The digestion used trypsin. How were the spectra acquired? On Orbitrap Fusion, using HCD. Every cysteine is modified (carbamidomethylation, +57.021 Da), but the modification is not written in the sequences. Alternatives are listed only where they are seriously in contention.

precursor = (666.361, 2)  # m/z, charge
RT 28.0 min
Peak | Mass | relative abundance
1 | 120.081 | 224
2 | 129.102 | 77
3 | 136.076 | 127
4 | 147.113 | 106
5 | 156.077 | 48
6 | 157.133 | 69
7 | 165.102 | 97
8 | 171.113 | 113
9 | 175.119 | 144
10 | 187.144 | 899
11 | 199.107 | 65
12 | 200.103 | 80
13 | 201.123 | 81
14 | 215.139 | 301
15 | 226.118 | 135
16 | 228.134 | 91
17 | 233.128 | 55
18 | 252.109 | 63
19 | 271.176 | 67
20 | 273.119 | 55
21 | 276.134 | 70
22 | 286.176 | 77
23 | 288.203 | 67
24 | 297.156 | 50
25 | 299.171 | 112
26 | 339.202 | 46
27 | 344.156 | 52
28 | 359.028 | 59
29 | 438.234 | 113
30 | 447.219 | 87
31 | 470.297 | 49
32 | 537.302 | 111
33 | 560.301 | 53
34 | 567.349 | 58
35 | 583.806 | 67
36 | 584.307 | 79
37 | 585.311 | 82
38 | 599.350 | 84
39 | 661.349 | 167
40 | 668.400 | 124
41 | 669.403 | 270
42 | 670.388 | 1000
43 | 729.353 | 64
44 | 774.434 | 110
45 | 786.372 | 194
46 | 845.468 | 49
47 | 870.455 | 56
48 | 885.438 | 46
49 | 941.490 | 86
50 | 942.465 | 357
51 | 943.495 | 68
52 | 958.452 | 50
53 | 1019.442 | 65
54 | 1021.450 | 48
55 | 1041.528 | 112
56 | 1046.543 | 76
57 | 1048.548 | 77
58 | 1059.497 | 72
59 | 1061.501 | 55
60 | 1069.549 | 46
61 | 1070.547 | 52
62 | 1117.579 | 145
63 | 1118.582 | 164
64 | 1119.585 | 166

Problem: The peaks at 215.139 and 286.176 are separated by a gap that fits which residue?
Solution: The gap comes to 71.037. The residue that fits is alanine (A), residue mass 71.037.

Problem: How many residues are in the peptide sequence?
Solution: Length: 13 residues.

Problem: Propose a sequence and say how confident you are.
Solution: TIASNAITINGEK [high]

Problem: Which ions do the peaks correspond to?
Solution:
129.102 y1-H2O
147.113 y1
187.144 a2
215.139 b2
273.119 internal ASN
286.176 b3
299.171 internal NAI
344.156 internal ASNA
447.219 y4
560.301 y5
661.349 y6
774.434 y7
845.468 y8
1046.543 y10
1117.579 y11
1118.582 y11 13C
1119.585 y11 13C2

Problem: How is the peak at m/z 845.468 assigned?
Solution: The peak at m/z 845.468 comes from y8, that is, the last 8 residues (AITINGEK), charge 1+.

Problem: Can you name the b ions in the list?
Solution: b2 and b3.

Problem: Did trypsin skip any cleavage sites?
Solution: No missed cleavages.